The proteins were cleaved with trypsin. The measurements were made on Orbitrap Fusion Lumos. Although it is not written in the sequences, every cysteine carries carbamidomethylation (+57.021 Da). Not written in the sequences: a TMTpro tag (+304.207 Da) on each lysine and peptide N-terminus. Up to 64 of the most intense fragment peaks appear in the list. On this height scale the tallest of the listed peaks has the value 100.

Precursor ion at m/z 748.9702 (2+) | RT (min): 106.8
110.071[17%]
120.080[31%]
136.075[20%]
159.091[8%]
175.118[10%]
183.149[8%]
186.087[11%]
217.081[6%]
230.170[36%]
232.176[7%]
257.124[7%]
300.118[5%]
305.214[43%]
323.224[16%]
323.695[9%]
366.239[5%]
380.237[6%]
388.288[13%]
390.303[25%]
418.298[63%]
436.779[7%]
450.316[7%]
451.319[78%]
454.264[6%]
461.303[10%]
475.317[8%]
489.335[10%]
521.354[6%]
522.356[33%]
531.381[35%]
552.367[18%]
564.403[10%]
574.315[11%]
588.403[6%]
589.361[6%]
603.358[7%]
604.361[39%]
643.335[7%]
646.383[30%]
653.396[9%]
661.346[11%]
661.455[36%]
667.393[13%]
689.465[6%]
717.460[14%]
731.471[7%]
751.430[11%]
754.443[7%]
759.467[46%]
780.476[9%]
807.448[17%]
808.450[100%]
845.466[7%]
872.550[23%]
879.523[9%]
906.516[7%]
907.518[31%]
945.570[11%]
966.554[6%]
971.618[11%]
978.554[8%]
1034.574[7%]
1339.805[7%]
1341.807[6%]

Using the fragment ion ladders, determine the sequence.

Precursor m/z 748.9702, charge 2+, neutral mass 1495.926 Da.

y ladder from the C-terminus, baseline water + proton = 19.018:
y1 451.319: +432.301 = K(+304.21)
y2 552.367: +101.048 = T
y3 667.393: +115.026 = D
y4 780.476: +113.083 = L/I
y5 966.554: +186.078 = W
Step from the final y ion to the whole peptide (MH+): 530.38 = a gap consistent with L/I + L/I, after taking off the terminal +304.21

b series, reading in from the N-terminus, initial value a proton (1.007):
b1 418.298: +417.291 = L/I with the terminal +304.21
b2 531.381: +113.083 = L/I
b3 717.460: +186.079 = W
b5 945.570: +228.110 = tentatively D + L/I, or E + V, or M + P, order unknown
Gap from the last b ion to MH+ - H2O: 533.35 = tentatively K(+304.21) + T, order unknown

Calculated mass 1495.926 Da; matched peptide LLWIDTK. Telling L from I takes more than these masses.

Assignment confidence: very high, 99%
Matched peaks: 451.32 (y1) | 418.30 (b1) | 305.21 (whole tag) | 531.38 (b2) | 390.30 (a1) | 552.37 (y2) | 717.46 (b3) | 667.39 (y3) | 945.57 (b5) | 780.48 (y4) | 159.09 (immonium W) | 966.55 (y5) | 689.47 (a3)
Likely co-fragmented peptide: LADFGVAGQLTDTMAK, charge 3, m/z 749.42; its peaks: 489.34 (b2) | 522.36 (y2) | 604.36 (b3) | 653.40 (y3) | 751.43 (b4) | 754.44 (y4) | 808.45 (b5) | 907.52 (b6) | 978.55 (b7)